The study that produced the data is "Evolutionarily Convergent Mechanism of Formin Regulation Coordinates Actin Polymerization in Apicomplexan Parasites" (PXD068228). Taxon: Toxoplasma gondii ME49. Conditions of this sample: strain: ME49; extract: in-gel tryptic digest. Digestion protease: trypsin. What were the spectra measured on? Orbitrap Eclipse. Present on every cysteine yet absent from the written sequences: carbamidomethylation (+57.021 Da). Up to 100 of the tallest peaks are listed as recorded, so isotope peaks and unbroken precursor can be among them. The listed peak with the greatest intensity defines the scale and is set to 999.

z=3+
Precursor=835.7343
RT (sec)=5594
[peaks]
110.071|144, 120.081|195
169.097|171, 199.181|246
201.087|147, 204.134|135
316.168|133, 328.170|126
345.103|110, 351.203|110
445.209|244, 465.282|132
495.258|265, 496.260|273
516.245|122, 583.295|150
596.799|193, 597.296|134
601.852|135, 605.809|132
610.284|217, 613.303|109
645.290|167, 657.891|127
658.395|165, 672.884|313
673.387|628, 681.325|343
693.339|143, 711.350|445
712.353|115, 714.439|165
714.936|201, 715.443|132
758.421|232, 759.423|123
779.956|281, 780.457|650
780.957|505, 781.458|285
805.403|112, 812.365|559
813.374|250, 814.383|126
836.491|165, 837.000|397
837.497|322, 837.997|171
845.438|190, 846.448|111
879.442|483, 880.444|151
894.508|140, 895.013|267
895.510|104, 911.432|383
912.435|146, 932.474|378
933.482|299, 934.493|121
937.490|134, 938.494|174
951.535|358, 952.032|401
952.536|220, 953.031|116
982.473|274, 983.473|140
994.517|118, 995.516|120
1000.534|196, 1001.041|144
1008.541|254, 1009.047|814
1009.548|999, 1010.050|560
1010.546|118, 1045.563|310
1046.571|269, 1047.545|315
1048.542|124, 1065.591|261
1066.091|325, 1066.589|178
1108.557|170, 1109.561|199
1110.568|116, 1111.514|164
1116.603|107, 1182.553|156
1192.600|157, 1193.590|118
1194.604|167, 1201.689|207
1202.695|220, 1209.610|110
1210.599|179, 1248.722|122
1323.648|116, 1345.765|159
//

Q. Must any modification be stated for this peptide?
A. No, none.

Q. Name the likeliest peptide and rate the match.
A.
1) PAPMVSQPAPAFEAEAVMADGSFGK: 0.99

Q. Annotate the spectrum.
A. 120.081 (imm(F)), 169.097 (b2), 204.134 (y2), 316.168 (internal PAF), 328.170 (internal PMV), 351.203 (y3), 445.209 (internal PAFE), 495.258 (y5), 496.260 (b5), 516.245 (internal PAFEA), 583.295 (b6), 610.284 (y6), 613.303 (internal PAPAFE), 645.290 (internal PAFEAE), 681.325 (y7), 693.339 (b7-H2O), 711.350 (b7), 712.353 (b7 13C), 812.365 (y8), 813.374 (y8 13C), 814.383 (y8 13C2), 879.442 (b9), 880.444 (b9 13C), 911.432 (y9), 912.435 (y9 13C), 982.473 (y10), 983.473 (y10 13C), 1047.545 (b11), 1048.542 (b11 13C), 1111.514 (y11), 1182.553 (y12), 1194.604 (b12), 1323.648 (b13)

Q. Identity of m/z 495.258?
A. mz=495.258; ion=y5; description=the last 5 residues (GSFGK), charge 1+

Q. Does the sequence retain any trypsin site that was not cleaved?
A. None were missed.

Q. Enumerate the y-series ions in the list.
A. y2, y3, y5, y6, y7, y8, y9, y10, y11 and y12.